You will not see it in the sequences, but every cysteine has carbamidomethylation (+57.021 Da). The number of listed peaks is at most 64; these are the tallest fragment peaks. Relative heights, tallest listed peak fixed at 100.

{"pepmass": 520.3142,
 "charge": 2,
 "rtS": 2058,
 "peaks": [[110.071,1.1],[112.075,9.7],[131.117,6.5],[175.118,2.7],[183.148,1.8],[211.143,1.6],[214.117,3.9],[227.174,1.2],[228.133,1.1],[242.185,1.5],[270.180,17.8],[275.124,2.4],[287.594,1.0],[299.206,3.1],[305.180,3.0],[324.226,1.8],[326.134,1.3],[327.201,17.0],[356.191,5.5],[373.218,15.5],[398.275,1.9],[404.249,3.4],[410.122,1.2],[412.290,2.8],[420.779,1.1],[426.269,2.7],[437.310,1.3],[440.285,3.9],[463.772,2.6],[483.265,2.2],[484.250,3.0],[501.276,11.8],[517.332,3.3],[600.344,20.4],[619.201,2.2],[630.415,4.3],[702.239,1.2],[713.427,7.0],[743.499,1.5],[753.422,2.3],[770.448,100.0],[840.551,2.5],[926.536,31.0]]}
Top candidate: IK(fo)GLVQPTR, 0.90
Elemental formula: C46H82N14O13
Calculated mass: 1038.6186 Da
Precursor error: -4.5 ppm
Explained intensity: 82%
Cleavages seen: 7 of 8
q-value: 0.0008
Measured neutral mass: 1038.614 Da
Fragment annotation: [(175.118, "y1 +R"), (373.218, "y3 +PT"), (501.276, "y4 +Q"), (600.344, "y5 +V"), (713.427, "y6 +L"), (770.448, "y7 +G"), (926.536, "y8 +K(fo)"), (463.772, "y8^2"), (270.180, "b2 +IK(fo)"), (327.201, "b3 +G"), (440.285, "b4 +L"), (356.191, "y3-NH3"), (483.265, "y4-H2O"), (484.250, "y4-NH3"), (753.422, "y7-NH3"), (242.185, "a2"), (299.206, "a3"), (412.290, "a4"), (214.117, "K(fo)G internal"), (228.133, "VQ internal"), (426.269, "K(fo)GLV internal")]

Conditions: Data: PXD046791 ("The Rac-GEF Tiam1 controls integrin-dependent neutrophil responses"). Sample: Mus musculus. The study asks how the Rac-GEF Tiam1 controls neutrophil adhesion, migration and effector responses. Proteins binding nucleotide-free GST-Rac1-G15A were pulled down from fMLP-stimulated wild type and Tiam1 knockout mouse neutrophils and identified by mass spectrometry. Sample details: material: neutrophils; treatment: fMLP; bait GST-Rac1-G15A; extract: GST-Rac1-G15A pull-down, high-pH reversed-phase fractions. The proteins had been digested by trypsin. Instrument: Orbitrap Fusion Lumos (fragmentation by HCD).